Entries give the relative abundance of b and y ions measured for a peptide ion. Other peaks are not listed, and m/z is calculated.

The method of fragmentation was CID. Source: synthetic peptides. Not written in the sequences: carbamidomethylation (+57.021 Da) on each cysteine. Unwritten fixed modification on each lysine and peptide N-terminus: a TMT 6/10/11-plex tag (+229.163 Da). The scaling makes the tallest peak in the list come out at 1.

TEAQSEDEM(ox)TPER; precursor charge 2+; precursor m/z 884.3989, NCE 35
331.218   0.05 "b1"
401.214   0.13 "y3"
460.260   0.21 "b2"
502.262   0.05 "y4"
531.298   0.11 "b3"
649.297   0.08 "y5"
659.356   0.17 "b4"
746.388   0.07 "b5"
778.340   0.45 "y6"
893.367   0.06 "y7"
990.458   1.00 "b7"
1022.410   0.02 "y8"
1109.442   0.09 "y9"
1119.500   0.23 "b8"
1237.500   0.03 "y10"
1266.536   0.05 "b9"
1308.537   0.11 "y11"
1367.583   0.09 "b10"
1437.580   0.04 "y12"
1593.679   0.06 "b12"

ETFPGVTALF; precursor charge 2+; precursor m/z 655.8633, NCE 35
279.170   0.37 "y2"
451.255   0.37 "y4"
607.329   0.62 "b3"
704.398   0.62 "y7"
860.472   0.75 "b6"
961.519   0.12 "b7"
1032.556   1.00 "b8"

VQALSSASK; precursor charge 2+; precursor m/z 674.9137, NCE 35
311.192   0.03 "y4++"
329.239   0.52 "b1"
376.276   0.63 "y1"
446.769   0.09 "y7++"
457.297   0.64 "b2"
463.308   0.39 "y2"
510.798   0.03 "y8++"
528.334   0.63 "b3"
534.345   0.25 "y3"
621.377   0.54 "y4"
641.418   0.72 "b4"
708.409   0.79 "y5"
728.450   0.30 "b5"
815.482   0.31 "b6"
821.493   0.54 "y6"
886.520   0.15 "b7"
892.530   0.64 "y7"
973.552   0.28 "b8"
1020.589   1.00 "y8"

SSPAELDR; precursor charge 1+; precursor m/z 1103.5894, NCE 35
403.230   0.03 "y3"
404.234   0.04 "b2"
572.324   0.03 "b4"
700.362   0.06 "y6"
701.367   0.14 "b5"
787.394   0.02 "y7"
814.451   0.07 "b6"
929.478   1.00 "b7"

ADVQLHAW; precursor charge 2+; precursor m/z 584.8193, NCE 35
205.097   0.02 "y1"
276.134   0.03 "y2"
413.193   0.07 "y3"
416.234   0.07 "b2"
447.256   1.00 "b6++"
482.774   0.91 "b7++"
515.303   0.02 "b3"
526.277   0.02 "y4"
643.361   0.11 "b4"
753.404   0.05 "y6"
756.445   0.43 "b5"
893.504   0.08 "b6"

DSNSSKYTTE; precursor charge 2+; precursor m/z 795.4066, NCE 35
249.108   0.01 "y2"
345.197   0.41 "b1"
432.229   0.07 "b2"
539.301   0.37 "b6++"
546.272   0.16 "b3"
579.796   0.03 "y8++"
620.832   0.75 "b7++"
623.312   0.03 "y9++"
633.304   0.06 "b4"
671.356   1.00 "b8++"
720.336   0.10 "b5"
721.880   0.92 "b9++"
870.477   0.07 "y5"
957.509   0.16 "y6"
1044.541   0.13 "y7"
1077.594   0.04 "b6"
1158.584   0.08 "y8"
1240.657   0.04 "b7"
1245.616   0.33 "y9"
1341.705   0.01 "b8"

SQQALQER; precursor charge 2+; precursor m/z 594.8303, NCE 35
175.119   0.27 "y1"
273.156   0.02 "y4++"
304.162   0.08 "y2"
308.674   0.01 "y5++"
317.202   0.17 "b1"
372.704   0.01 "y6++"
432.220   0.10 "y3"
445.261   0.28 "b2"
545.304   0.30 "y4"
573.319   0.87 "b3"
616.341   0.40 "y5"
644.357   0.97 "b4"
744.400   0.27 "y6"
757.441   0.92 "b5"
872.458   0.27 "y7"
885.499   0.70 "b6"
1014.542   1.00 "b7"

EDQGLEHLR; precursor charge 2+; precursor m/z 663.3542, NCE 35
288.203   0.03 "y2"
359.213   0.15 "b1"
362.709   0.01 "y6++"
425.262   0.36 "y3"
426.738   0.07 "y7++"
474.240   1.00 "b2"
519.756   0.40 "b7++"
554.305   0.05 "y4"
576.298   0.06 "b8++"
602.298   0.11 "b3"
667.389   0.02 "y5"
724.410   0.12 "y6"
772.404   0.18 "b5"
852.469   0.69 "y7"
901.446   0.65 "b6"
967.496   0.16 "y8"
1038.505   0.16 "b7"
1151.589   0.14 "b8"

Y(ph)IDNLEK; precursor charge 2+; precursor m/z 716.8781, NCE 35
376.276   1.00 "y1"
473.200   0.29 "b1"
480.782   0.02 "y6++"
505.318   0.14 "y2"
586.284   0.10 "b2"
618.402   0.51 "y3"
701.311   0.89 "b3"
732.445   0.54 "y4"
815.354   0.09 "b4"
847.472   0.13 "y5"
928.438   0.12 "b5"
960.556   0.19 "y6"
1057.480   0.35 "b6"